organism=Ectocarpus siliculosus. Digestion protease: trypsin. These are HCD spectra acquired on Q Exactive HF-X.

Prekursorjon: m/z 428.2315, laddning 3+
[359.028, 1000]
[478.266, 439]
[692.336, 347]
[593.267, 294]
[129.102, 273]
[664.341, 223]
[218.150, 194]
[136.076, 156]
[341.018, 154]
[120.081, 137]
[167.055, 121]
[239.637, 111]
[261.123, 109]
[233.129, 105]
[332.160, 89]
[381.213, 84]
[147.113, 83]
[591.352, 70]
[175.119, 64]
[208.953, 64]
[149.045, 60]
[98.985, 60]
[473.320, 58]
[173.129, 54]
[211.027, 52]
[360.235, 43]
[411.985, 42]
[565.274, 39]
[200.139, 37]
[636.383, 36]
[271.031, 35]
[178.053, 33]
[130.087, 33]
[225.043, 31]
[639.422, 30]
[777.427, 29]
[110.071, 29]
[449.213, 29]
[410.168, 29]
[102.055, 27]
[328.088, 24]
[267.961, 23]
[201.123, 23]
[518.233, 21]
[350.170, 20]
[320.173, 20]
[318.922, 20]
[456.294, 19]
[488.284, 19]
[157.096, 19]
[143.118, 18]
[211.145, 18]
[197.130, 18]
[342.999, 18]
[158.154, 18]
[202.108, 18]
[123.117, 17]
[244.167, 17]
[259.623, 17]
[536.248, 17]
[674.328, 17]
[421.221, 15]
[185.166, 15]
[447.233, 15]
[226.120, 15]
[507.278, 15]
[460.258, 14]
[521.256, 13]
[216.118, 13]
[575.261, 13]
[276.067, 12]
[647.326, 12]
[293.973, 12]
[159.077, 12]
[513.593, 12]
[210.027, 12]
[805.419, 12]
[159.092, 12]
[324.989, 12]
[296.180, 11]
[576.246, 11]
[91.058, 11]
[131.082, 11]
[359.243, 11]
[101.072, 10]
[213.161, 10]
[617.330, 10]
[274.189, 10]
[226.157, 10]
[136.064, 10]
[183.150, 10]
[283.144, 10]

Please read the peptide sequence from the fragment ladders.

Precursor record: m/z 428.2315 | charge 3+ | neutral mass 1281.673 Da.

The y series is read from the C-terminus and starts from water plus a proton (19.018):
y1 147.113: +128.095 = K
y2 218.150: +71.037 = A
y3 381.213: +163.063 = Y
y4 478.266: +97.053 = P
y5 591.352: +113.086 = L/I
Spacing between the final y ion and MH+: 691.33 = a gap that this step does not resolve

We read the b series from the N-terminus, starting from a proton (1.007):
b2 320.173: +319.166 = a gap, perhaps R + Y
b3 449.213: +129.040 = E
b4 536.248: +87.035 = S
b5 593.267: +57.019 = G
b6 692.336: +99.069 = V
b7 805.419: +113.083 = L/I

Partial sequence: <319.166>ESGVLPYAK. L is written for L/I.

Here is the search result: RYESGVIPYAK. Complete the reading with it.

The gap of 319.166 is RY, calculated 319.164.
The peptide's calculated mass is 1281.672 Da.

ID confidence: secure, 99%
Ion assignments: 102.055 [imm(E)]; 129.102 [y(1)-H2O]; 130.087 [y(1)-NH3]; 136.076 [imm(Y)]; 147.113 [y(1)]; 200.139 [y(2)-H2O]; 201.123 [y(2)-NH3]; 218.150 [y(2)]; 239.637 [y(4)²⁺]; 259.623 [b(4)-H2O²⁺]; 296.180 [y(5)²⁺]; 320.173 [b(2)]; 332.160 [internal PYA]; 381.213 [y(3)]; 421.221 [a(3)]; 449.213 [b(3)]; 460.258 [y(4)-H2O]; 478.266 [y(4)]; 518.233 [b(4)-H2O]; 536.248 [b(4)]; 565.274 [a(5)]; 575.261 [b(5)-H2O]; 576.246 [b(5)-NH3]; 591.352 [y(5)]; 593.267 [b(5)]; 664.341 [a(6)]; 674.328 [b(6)-H2O]; 692.336 [b(6)]; 777.427 [a(7)]; 805.419 [b(7)]